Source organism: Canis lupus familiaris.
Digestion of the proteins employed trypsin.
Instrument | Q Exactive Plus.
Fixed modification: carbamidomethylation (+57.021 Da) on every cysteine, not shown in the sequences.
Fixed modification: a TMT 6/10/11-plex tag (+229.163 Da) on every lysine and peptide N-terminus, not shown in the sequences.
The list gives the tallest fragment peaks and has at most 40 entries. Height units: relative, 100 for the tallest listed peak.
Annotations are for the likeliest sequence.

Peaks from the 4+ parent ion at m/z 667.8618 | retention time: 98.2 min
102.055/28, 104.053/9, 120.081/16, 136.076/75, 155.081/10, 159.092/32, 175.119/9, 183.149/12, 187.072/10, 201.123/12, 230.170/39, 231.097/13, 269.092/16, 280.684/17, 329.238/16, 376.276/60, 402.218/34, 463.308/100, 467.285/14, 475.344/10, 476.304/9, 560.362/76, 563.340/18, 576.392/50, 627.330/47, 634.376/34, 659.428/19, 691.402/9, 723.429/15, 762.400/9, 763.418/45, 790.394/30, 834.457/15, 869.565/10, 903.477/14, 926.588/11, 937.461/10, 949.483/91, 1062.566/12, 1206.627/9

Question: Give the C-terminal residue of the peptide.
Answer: Residue: lysine (K).

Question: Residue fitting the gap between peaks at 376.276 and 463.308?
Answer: The gap is 87.032, which matches serine (S), residue mass 87.032.

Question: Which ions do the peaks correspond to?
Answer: Imm-E 102.055 | Imm-M 104.053 | Imm-F 120.081 | GP internal 155.081 | AD internal 187.072 | LS internal 201.123 | intact tag 230.170 | TE internal 231.097 | b1 329.238 | y1 376.276 | y2 463.308 | y6++ 467.285 | b2 476.304 | b3 563.340 | y3 576.392 | b4 634.376 | y4-CH4SO 659.428 | y4 723.429 | b5 763.418 | b6 834.457 | y6-CH4SO 869.565 | y7-CH4SO 926.588 | b7 949.483 | b8 1062.566 | b10 1206.627

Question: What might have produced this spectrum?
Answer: VFSAEADLSGITEEGPLM[+15.9949]LSK
Confidence: 99%
Further peaks fit a co-eluting peptide: GDPQYLLDSNSWIEEMPSK [z=4] - b2 402.218 | y3 560.362 | b4 627.330 | y4 691.402 | b5 790.394 | b6 903.477